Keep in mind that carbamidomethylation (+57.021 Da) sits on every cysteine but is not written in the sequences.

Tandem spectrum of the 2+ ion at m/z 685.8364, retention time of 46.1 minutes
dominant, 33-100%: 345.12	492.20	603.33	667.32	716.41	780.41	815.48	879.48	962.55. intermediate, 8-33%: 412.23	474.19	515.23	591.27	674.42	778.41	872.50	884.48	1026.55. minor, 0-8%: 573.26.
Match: [Formyl]-QGMFVIPFM[Oxidation]TR, 35%; another sequence or form, 65%
Neutral mass: 1369.658 Da
Ion assignments:
667.32  y5
603.33  y5-CH4SO
345.12  b3
492.20  b4
780.41  y6
716.41  y6-CH4SO
962.55  y8-CH4SO
879.48  y7
1026.55  y8
591.27  b5
474.19  b4-H2O
573.26  b5-H2O

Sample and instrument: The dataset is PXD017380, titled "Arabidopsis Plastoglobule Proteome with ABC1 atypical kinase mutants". The sample originates from Arabidopsis thaliana. Conditions of this sample: strain: Col-0; time: 2.5 weeks growth; medium: soil, 16 hour photoperiod. For digestion, trypsin was used. The spectra were recorded on Q Exactive.